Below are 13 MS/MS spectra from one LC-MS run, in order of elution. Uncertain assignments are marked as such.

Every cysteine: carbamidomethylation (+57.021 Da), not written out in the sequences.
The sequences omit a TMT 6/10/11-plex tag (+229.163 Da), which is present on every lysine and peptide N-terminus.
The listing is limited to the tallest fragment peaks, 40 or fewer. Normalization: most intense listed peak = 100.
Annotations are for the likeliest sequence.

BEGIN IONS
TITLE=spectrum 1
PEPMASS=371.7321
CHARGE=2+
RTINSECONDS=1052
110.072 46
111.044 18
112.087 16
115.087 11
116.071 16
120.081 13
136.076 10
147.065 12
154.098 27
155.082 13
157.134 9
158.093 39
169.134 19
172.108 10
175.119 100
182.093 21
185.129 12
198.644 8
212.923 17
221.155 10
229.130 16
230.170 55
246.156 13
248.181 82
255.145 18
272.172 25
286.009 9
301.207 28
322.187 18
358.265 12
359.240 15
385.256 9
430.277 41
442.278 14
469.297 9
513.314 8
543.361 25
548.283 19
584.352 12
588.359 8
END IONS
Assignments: none
Leading candidate: none found

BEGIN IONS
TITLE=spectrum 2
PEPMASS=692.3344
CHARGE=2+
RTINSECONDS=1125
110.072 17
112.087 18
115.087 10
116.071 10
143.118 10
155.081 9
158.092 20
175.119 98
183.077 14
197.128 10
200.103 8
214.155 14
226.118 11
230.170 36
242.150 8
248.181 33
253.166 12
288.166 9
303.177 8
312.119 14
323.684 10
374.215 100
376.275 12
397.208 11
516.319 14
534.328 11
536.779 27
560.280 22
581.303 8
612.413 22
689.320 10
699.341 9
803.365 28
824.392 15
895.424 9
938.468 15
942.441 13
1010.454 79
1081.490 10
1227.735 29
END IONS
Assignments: none
Leading candidate: unknown

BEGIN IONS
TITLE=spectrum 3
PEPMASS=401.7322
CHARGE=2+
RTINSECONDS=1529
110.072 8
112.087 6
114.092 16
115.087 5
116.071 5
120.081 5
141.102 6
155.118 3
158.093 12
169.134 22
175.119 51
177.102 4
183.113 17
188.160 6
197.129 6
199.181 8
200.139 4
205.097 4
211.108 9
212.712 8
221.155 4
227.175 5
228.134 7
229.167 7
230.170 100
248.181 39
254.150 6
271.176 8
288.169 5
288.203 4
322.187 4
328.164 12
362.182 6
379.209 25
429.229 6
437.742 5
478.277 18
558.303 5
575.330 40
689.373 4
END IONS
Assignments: none
Leading candidate: no peptide assigned

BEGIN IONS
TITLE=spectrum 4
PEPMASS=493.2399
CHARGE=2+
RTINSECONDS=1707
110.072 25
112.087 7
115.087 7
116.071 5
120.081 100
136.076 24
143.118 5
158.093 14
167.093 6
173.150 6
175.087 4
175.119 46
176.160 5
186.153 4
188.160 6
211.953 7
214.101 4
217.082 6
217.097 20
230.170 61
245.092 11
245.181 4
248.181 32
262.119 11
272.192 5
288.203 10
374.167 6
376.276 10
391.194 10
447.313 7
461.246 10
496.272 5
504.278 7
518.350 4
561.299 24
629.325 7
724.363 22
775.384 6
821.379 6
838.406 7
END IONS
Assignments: none
Leading candidate: none found

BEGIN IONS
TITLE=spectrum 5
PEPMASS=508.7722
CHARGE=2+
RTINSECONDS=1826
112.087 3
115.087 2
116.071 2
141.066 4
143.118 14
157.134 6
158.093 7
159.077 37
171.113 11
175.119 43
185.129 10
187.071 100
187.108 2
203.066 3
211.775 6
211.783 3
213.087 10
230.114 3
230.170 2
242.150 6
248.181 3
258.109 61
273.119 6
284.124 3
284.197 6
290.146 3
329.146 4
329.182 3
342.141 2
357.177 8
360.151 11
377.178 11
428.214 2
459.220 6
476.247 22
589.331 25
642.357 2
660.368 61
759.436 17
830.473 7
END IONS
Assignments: none
Leading candidate: unassigned

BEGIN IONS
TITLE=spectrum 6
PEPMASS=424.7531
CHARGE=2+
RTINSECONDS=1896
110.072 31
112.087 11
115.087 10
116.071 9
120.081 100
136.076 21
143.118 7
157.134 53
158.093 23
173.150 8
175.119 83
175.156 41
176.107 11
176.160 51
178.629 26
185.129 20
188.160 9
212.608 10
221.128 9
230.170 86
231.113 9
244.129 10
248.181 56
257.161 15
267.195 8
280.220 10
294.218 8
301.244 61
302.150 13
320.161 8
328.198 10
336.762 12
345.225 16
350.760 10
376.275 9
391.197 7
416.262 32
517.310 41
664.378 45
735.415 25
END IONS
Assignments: none
Leading candidate: no confident match

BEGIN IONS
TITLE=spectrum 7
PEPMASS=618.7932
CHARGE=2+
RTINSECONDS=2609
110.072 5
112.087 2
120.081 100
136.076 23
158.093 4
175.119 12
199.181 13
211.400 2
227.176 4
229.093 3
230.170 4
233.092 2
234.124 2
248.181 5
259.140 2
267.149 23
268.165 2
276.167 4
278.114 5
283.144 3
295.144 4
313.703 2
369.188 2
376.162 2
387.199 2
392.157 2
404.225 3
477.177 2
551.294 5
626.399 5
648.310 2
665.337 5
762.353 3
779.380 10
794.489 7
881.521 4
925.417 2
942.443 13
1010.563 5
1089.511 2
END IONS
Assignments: none
Leading candidate: unknown

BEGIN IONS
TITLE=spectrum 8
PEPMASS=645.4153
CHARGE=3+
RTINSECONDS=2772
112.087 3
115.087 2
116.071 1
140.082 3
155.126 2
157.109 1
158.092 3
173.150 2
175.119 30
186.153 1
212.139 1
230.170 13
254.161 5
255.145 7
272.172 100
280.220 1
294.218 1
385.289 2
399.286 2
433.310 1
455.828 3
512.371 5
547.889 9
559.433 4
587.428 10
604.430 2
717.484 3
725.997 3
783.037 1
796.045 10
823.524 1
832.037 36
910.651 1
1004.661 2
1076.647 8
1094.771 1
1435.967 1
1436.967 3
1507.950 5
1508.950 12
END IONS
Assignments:
112.087 Imm-R-NH3
230.170 whole tag
Leading candidate: ALEELIKFRK
Conf.: low

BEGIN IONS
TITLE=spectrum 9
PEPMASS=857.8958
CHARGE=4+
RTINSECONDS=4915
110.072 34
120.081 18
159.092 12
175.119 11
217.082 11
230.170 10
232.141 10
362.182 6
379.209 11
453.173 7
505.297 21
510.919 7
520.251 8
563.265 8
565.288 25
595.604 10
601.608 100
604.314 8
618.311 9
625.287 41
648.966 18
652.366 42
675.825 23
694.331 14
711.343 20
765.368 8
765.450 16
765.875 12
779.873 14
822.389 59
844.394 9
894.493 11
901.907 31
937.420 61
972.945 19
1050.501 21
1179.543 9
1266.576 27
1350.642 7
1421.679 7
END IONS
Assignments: none
Leading candidate: no reliable match

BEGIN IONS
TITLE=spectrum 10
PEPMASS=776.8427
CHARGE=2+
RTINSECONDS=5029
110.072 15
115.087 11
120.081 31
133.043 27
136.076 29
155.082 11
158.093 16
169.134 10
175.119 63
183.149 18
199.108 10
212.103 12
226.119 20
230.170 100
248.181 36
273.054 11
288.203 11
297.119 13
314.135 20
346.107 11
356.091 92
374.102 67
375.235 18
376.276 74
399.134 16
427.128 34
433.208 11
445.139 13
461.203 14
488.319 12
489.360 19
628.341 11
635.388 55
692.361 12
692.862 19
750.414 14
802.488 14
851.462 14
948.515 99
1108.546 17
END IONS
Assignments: none
Leading candidate: no reliable match

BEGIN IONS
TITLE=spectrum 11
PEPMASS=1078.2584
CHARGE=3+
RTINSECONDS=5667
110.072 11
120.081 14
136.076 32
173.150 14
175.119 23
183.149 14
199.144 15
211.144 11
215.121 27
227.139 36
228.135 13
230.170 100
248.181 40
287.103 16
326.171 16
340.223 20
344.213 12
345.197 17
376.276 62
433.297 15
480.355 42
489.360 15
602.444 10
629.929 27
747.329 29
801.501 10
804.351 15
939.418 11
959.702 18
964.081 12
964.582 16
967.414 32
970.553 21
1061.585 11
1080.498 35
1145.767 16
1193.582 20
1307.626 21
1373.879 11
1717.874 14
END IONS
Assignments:
175.119 y1
110.072 Imm-H
230.170 whole tag
Leading candidate: AIDAEVKQLVDDGHDQALAILNRNR
Conf.: low
Competing matches: AKLEDDPGNPELILTARGTGYLFQR [very low]; FLLDTNACIQLLNRRHPQLLQHFR [very low]

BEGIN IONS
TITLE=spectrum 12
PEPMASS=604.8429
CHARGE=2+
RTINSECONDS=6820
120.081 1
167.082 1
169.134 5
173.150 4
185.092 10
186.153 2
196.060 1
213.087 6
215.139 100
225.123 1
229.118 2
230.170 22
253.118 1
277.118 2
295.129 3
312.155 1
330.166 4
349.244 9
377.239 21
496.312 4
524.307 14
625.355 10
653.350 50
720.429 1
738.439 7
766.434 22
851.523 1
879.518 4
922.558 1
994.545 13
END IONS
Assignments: none
Leading candidate: no peptide assigned

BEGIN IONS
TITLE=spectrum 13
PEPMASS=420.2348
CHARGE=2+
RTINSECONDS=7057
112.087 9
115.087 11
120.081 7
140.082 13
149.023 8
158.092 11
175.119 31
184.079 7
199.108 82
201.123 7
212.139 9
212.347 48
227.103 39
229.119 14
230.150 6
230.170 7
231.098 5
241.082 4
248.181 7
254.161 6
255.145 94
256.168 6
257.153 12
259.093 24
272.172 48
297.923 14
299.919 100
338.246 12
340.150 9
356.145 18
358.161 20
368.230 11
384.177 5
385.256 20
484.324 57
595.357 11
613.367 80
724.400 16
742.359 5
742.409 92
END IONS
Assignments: none
Leading candidate: not identified

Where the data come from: The origin of the sample is Synechococcus elongatus PCC 7942 = FACHB-805. The sample: strain: PCC 7942. Proteins were subjected to digestion with trypsin. MS used: Q Exactive HF.